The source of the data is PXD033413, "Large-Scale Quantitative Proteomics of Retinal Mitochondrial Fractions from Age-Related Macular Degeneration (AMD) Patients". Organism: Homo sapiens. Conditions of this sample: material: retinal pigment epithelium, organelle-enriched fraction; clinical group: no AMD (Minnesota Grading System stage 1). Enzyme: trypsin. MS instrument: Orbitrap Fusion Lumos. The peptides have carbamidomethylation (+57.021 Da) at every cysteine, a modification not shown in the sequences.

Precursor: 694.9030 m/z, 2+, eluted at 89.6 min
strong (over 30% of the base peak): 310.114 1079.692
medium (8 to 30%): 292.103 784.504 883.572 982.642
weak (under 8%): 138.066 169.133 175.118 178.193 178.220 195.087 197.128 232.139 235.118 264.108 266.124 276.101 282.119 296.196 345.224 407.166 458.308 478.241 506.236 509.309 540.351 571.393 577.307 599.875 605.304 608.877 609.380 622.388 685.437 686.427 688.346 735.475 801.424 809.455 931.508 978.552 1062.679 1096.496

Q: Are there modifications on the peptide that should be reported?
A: None to report.

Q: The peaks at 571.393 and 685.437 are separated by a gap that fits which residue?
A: They sit 114.044 apart, and that matches asparagine (N) (residue mass 114.043).

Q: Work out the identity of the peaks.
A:
y1: 175.118
y2: 232.139
y3: 345.224
y4: 458.308
y5: 571.393
y6: 685.437
y7: 784.504
y8: 883.572
y9: 982.642
y10: 1079.692
y10^2+: 540.351
y11^2+: 608.877
b3: 310.114
b4: 407.166
b5: 506.236
b6: 605.304
b9: 931.508
b3-H2O: 292.103
a3: 282.119
a5: 478.241
a6: 577.307
internal PV-CO: 169.133
internal GH: 195.087
internal PV: 197.128
internal HP: 235.118
internal PVV: 296.196
internal PVVVN: 509.309
internal PVVVNI: 622.388
y11^2+ isotope: 609.380

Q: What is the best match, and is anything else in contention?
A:
1. DGHPVVVNILIGR - 99%